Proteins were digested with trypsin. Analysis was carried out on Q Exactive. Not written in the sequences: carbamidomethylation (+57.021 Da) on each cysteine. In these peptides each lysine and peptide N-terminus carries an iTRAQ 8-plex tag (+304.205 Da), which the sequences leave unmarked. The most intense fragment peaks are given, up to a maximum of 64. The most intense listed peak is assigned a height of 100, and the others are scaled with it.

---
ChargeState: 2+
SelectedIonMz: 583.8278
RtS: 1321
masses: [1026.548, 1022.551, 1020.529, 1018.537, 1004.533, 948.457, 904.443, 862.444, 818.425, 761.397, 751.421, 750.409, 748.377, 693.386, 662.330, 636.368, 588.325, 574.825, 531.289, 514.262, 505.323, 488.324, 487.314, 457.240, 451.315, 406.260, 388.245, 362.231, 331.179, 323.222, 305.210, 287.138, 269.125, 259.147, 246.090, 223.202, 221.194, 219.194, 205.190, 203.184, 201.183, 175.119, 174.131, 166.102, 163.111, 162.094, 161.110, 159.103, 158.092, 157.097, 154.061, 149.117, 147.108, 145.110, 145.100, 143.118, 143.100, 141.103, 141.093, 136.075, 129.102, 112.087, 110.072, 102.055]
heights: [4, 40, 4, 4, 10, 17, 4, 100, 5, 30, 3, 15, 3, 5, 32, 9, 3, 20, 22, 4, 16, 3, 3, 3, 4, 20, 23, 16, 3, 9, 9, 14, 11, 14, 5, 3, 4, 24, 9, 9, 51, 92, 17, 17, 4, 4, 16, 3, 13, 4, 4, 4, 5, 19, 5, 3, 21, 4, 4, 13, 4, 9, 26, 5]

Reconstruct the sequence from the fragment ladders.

In neutral form, the 2+ precursor at m/z 583.8278 has a mass of 1165.641 Da.

Series: y; read from: C-terminus; start: water plus a proton (19.018):
y1 175.119: +156.101 = R
y ion 531.289: +356.170 = residues left unassigned
y ion 662.330: +131.041 = M
y ion 761.397: +99.067 = V
From the final y ion to the full peptide (MH+): 405.25 = T with the terminal +304.21

In the b series, reading runs from the N-terminus and begins at a proton (1.007):
b1 406.260: +405.253 = T with the terminal +304.21
b2 505.323: +99.063 = V
b3 636.368: +131.045 = M
b4 693.386: +57.018 = G
b5 750.409: +57.023 = G
Spacing between the final b ion and MH+ minus water: 398.23 = residues left unassigned

Given the precursor mass, the b ion at 750.409 and the y ion at 175.119 break bonds that are 242.13 apart: tentatively E + L/I, order unknown

Reading, N- to C-terminus: TVMGG[gap 242.13]R (unresolved stretches are given as masses).

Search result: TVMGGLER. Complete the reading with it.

242.13 = LE (calculated 242.127)
The whole peptide comes to 1165.643 Da, against 1165.641 measured.

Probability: 98%
Fragment annotation:
mz,ion
175.119,y1
662.330,y6
761.397,y7
531.289,y5
574.825,p-H2O^2
406.260,b1
505.323,b2
750.409,b5
287.138,y2-NH3
158.092,y1-NH3
636.368,b3
305.210,tag ion
112.087,immonium R-NH3
102.055,immonium E
693.386,b4
246.090,MGG internal
514.262,y5-NH3
457.240,y4-NH3
487.314,b2-H2O